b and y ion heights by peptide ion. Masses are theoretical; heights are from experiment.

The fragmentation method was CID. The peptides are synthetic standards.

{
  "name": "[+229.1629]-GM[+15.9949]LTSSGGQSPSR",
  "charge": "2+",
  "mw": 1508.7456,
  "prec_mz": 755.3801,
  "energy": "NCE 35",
  "peakList": [[262.151, 1, "y2"], [287.192, 17, "b1"], [316.162, 1, "y6++"], [344.672, 1, "y7++"], [359.204, 26, "y3"], [388.188, 1, "y8++"], [434.227, 16, "b2"], [446.236, 18, "y4"], [482.228, 1, "y10++"], [547.311, 18, "b3"], [574.294, 5, "y5"], [631.316, 12, "y6"], [648.359, 27, "b4"], [688.337, 100, "y7"], [735.391, 17, "b5"], [775.369, 41, "y8"], [822.423, 13, "b6"], [862.401, 82, "y9"], [879.444, 10, "b7"], [936.466, 10, "b8"], [963.449, 79, "y10"], [1064.524, 27, "b9"], [1076.533, 49, "y11"], [1151.556, 52, "b10"], [1223.568, 7, "y12"], [1335.641, 11, "b12"]]
}

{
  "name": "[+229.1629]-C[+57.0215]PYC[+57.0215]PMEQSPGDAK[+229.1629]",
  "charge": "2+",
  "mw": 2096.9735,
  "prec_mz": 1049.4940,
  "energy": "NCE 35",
  "peakList": [[376.276, 24, "y1"], [390.201, 42, "b1"], [447.313, 100, "y2"], [487.254, 6, "b2"], [562.340, 7, "y3"], [619.361, 8, "y4"], [644.824, 4, "y10++"], [650.317, 18, "b3"], [716.414, 70, "y5"], [724.839, 8, "y11++"], [803.446, 42, "y6"], [806.371, 1, "y12++"], [810.348, 53, "b4"], [854.897, 26, "y13++"], [907.400, 2, "b5"], [931.505, 28, "y7"], [1038.441, 9, "b6"], [1060.547, 9, "y8"], [1167.483, 34, "b7"], [1191.588, 5, "y9"], [1288.641, 62, "y10"], [1295.542, 26, "b8"], [1382.574, 34, "b9"], [1448.671, 15, "y11"], [1536.648, 3, "b11"], [1611.734, 2, "y12"], [1651.675, 60, "b12"], [1708.787, 39, "y13"], [1722.712, 9, "b13"]]
}

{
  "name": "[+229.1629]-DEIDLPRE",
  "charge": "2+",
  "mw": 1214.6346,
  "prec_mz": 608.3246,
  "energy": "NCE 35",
  "peakList": [[304.162, 2, "y2"], [345.197, 6, "b1"], [401.214, 4, "y3"], [474.240, 7, "b2"], [514.298, 86, "y4"], [534.798, 9, "b7++"], [587.324, 6, "b3"], [629.325, 2, "y5"], [702.351, 100, "b4"], [742.409, 4, "y6"], [815.435, 13, "b5"], [871.452, 5, "y7"]]
}

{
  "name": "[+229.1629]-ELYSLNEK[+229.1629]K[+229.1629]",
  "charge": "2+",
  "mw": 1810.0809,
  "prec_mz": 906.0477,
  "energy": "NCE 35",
  "peakList": [[359.213, 54, "b1"], [376.276, 27, "y1"], [472.297, 51, "b2"], [545.355, 11, "y5++"], [588.871, 16, "y6++"], [635.360, 64, "b3"], [670.403, 11, "y7++"], [718.414, 30, "b8++"], [722.392, 39, "b4"], [726.945, 58, "y8++"], [733.534, 85, "y2"], [835.476, 25, "b5"], [862.576, 31, "y3"], [949.519, 23, "b6"], [976.619, 65, "y4"], [1078.562, 51, "b7"], [1089.703, 29, "y5"], [1176.735, 100, "y6"], [1339.799, 70, "y7"], [1435.820, 25, "b8"], [1452.883, 38, "y8"]]
}

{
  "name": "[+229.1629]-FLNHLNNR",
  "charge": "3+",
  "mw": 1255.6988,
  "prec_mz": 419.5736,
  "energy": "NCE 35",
  "peakList": [[175.119, 9, "y1"], [258.648, 2, "y4++"], [289.162, 5, "y2"], [327.178, 28, "y5++"], [371.216, 100, "b4++"], [377.239, 6, "b1"], [384.199, 2, "y6++"], [403.205, 89, "y3"], [427.758, 14, "b5++"], [484.779, 4, "b6++"], [490.323, 8, "b2"], [516.289, 81, "y4"], [541.801, 5, "b7++"], [604.366, 64, "b3"], [653.348, 5, "y5"], [741.424, 12, "b4"]]
}

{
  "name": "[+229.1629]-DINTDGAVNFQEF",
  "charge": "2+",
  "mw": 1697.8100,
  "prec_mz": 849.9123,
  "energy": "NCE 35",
  "peakList": [[345.197, 3, "b1"], [423.187, 6, "y3"], [458.281, 9, "b2"], [570.256, 9, "y4"], [572.324, 31, "b3"], [673.372, 9, "b4"], [684.299, 100, "y5"], [783.367, 10, "y6"], [788.399, 12, "b5"], [911.426, 4, "y8"], [916.457, 16, "b7"], [1015.526, 49, "b8"], [1026.453, 4, "y9"], [1127.500, 3, "y10"], [1129.569, 15, "b9"], [1241.543, 4, "y11"], [1276.637, 15, "b10"], [1404.696, 9, "b11"]]
}

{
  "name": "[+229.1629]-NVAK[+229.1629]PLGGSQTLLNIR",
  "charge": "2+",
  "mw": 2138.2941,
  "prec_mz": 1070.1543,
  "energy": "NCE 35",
  "peakList": [[344.213, 4, "b1"], [402.246, 3, "y3"], [443.282, 7, "b2"], [472.780, 1, "y8++"], [514.319, 9, "b3"], [515.330, 6, "y4"], [529.801, 1, "y10++"], [586.343, 3, "y11++"], [628.414, 3, "y5"], [641.898, 1, "b9++"], [705.927, 3, "b10++"], [729.462, 3, "y6"], [756.451, 10, "b11++"], [812.993, 17, "b12++"], [849.017, 10, "y14++"], [857.520, 4, "y7"], [869.535, 12, "b13++"], [871.577, 64, "b4"], [898.551, 38, "y15++"], [926.556, 28, "b14++"], [944.552, 6, "y8"], [968.629, 4, "b5"], [983.099, 16, "b15++"], [1001.574, 14, "y9"], [1058.595, 12, "y10"], [1081.713, 6, "b6"], [1138.735, 4, "b7"], [1171.679, 6, "y11"], [1195.756, 3, "b8"], [1268.732, 100, "y12"], [1282.788, 3, "b9"], [1410.847, 3, "b10"], [1511.895, 3, "b11"], [1624.979, 6, "b12"], [1625.990, 12, "y13"], [1697.027, 14, "y14"], [1738.063, 6, "b13"], [1796.096, 4, "y15"], [1852.106, 6, "b14"], [1965.190, 9, "b15"]]
}

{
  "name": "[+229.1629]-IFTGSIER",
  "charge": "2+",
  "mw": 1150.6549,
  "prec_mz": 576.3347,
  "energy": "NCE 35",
  "peakList": [[175.119, 21, "y1"], [304.162, 2, "y2"], [343.254, 43, "b1"], [417.246, 3, "y3"], [490.323, 26, "b2"], [504.278, 5, "y4"], [561.299, 29, "y5"], [591.370, 12, "b3"], [648.392, 13, "b4"], [662.347, 24, "y6"], [735.424, 50, "b5"], [809.415, 100, "y7"], [848.508, 41, "b6"], [977.551, 92, "b7"]]
}

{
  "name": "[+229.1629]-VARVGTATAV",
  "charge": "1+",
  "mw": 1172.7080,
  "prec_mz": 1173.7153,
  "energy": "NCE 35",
  "peakList": [[329.239, 8, "b1"], [400.276, 30, "b2"], [556.377, 56, "b3"], [618.346, 3, "y7"], [655.445, 13, "b4"], [712.467, 11, "b5"], [774.447, 15, "y8"], [813.514, 21, "b6"], [845.484, 23, "y9"], [884.552, 24, "b7"], [985.599, 41, "b8"], [1056.636, 100, "b9"]]
}

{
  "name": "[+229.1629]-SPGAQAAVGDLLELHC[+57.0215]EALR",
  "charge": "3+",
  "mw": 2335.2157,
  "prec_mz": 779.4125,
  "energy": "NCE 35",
  "peakList": [[288.203, 6, "y2"], [317.202, 21, "b1"], [324.660, 1, "y5++"], [359.240, 18, "y3"], [393.190, 32, "y6++"], [414.255, 5, "b2"], [449.732, 24, "y7++"], [471.276, 29, "b3"], [488.283, 27, "y4"], [514.253, 18, "y8++"], [542.314, 52, "b4"], [570.795, 28, "y9++"], [627.337, 66, "y10++"], [648.313, 100, "y5"], [670.372, 33, "b5"], [684.851, 9, "y11++"], [713.361, 30, "y12++"], [741.409, 40, "b6"], [762.896, 20, "y13++"], [785.372, 51, "y6"], [798.414, 10, "y14++"], [812.446, 78, "b7"], [833.933, 5, "y15++"], [844.962, 18, "b15++"], [897.962, 1, "y16++"], [898.456, 62, "y7"], [911.515, 48, "b8"], [924.977, 22, "b16++"], [933.481, 4, "y17++"], [961.991, 6, "y18++"], [968.536, 12, "b9"], [989.499, 37, "b17++"], [1010.518, 51, "y19++"], [1025.017, 15, "b18++"], [1027.499, 81, "y8"], [1081.559, 43, "b19++"], [1083.563, 48, "b10"], [1140.583, 46, "y9"], [1196.647, 22, "b11"], [1253.667, 6, "y10"], [1309.731, 6, "b12"], [1368.694, 7, "y11"], [1425.715, 21, "y12"], [1438.774, 11, "b13"], [1524.784, 7, "y13"], [1551.858, 9, "b14"], [1595.821, 1, "y14"]]
}

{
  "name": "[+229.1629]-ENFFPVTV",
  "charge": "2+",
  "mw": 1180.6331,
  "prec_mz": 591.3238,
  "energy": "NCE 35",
  "peakList": [[219.134, 24, "y2"], [415.255, 74, "y4"], [473.256, 2, "b2"], [562.324, 7, "y5"], [620.324, 5, "b3"], [767.393, 100, "b4"], [963.514, 62, "b6"]]
}

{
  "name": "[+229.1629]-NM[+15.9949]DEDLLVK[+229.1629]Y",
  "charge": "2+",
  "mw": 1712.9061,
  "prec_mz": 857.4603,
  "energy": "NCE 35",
  "peakList": [[344.213, 9, "b1"], [490.305, 1, "y6++"], [491.249, 2, "b2"], [539.339, 53, "y2"], [554.826, 1, "y7++"], [606.275, 36, "b3"], [638.407, 29, "y3"], [685.857, 7, "y9++"], [735.318, 89, "b4"], [751.492, 19, "y4"], [766.923, 100, "b9++"], [850.345, 19, "b5"], [864.576, 72, "y5"], [963.429, 12, "b6"], [979.603, 18, "y6"], [1076.513, 20, "b7"], [1108.645, 71, "y7"], [1175.582, 27, "b8"], [1223.672, 9, "y8"], [1370.708, 5, "y9"]]
}

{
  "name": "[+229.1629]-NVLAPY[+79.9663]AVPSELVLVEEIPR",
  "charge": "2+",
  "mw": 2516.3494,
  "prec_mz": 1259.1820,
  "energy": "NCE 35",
  "peakList": [[385.256, 2, "y3"], [443.282, 25, "b2"], [514.298, 4, "y4"], [556.366, 56, "b3"], [627.403, 100, "b4"], [643.341, 10, "y5"], [742.409, 7, "y6"], [855.493, 13, "y7"], [945.984, 2, "y16++"], [954.562, 6, "y8"], [967.485, 2, "b6"], [1038.522, 5, "b7"], [1067.646, 8, "y9"], [1137.591, 29, "b8"], [1196.688, 4, "y10"], [1234.643, 1, "b9"], [1283.721, 1, "y11"], [1380.773, 62, "y12"], [1450.718, 1, "b11"], [1479.842, 7, "y13"], [1550.879, 4, "y14"], [1563.802, 2, "b12"], [1662.870, 5, "b13"], [1775.955, 4, "b14"], [1793.908, 16, "y15"], [1875.023, 5, "b15"], [1890.961, 99, "y16"], [1961.998, 30, "y17"]]
}

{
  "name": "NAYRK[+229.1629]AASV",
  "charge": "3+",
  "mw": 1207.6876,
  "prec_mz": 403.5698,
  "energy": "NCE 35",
  "peakList": [[118.086, 1, "y1"], [186.087, 9, "b2"], [205.118, 12, "y2"], [253.130, 1, "b4++"], [276.155, 5, "y3"], [347.193, 3, "y4"], [349.151, 3, "b3"], [352.729, 6, "y5++"], [430.779, 8, "y6++"], [431.758, 4, "b5++"], [467.277, 14, "b6++"], [502.796, 52, "b7++"], [505.252, 1, "b4"], [512.311, 100, "y7++"], [546.312, 43, "b8++"], [547.830, 19, "y8++"]]
}